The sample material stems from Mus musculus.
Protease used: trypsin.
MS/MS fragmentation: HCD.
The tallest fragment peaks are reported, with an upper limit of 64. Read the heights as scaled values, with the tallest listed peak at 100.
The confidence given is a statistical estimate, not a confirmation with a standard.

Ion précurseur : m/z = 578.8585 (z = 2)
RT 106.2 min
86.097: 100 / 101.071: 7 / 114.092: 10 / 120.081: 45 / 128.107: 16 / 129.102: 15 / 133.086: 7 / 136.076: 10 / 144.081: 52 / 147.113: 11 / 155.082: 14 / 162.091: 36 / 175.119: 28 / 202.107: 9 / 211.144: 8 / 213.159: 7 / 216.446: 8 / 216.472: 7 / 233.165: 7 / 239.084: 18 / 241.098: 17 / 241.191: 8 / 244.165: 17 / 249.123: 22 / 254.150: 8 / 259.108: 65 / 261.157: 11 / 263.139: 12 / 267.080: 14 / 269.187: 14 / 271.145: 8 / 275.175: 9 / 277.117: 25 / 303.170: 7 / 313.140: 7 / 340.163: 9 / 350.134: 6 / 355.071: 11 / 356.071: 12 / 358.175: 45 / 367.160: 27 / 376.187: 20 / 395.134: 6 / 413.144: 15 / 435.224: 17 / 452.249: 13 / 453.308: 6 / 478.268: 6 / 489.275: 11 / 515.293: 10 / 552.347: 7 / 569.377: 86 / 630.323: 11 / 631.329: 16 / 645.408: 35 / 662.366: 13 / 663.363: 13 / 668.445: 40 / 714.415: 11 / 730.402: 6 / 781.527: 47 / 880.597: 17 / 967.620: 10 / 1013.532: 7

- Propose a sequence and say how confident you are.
  [+42.0106]-FSVLVPLLAR - highly likely

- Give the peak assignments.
  86.097 [L/I immonium] | 569.377 [y5] | 259.108 [b2-H2O] | 781.527 [y7] | 358.175 [b3-H2O] | 120.081 [F immonium] | 668.445 [y6] | 162.091 [a1] | 175.119 [y1] | 277.117 [b2] | 249.123 [a2] | 376.187 [b3] | 880.597 [y8] | 489.275 [b4] | 967.620 [y9] | 211.144 [PL internal] | 552.347 [y5-NH3] | 213.159 [VL internal]

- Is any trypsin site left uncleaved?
  No, none.

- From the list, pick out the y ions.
  y1, y5, y6, y7, y8 and y9.

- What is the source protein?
  Peroxisomal coenzyme A diphosphatase NUDT7 (Nudt7, Q99P30), residues 40 to 49.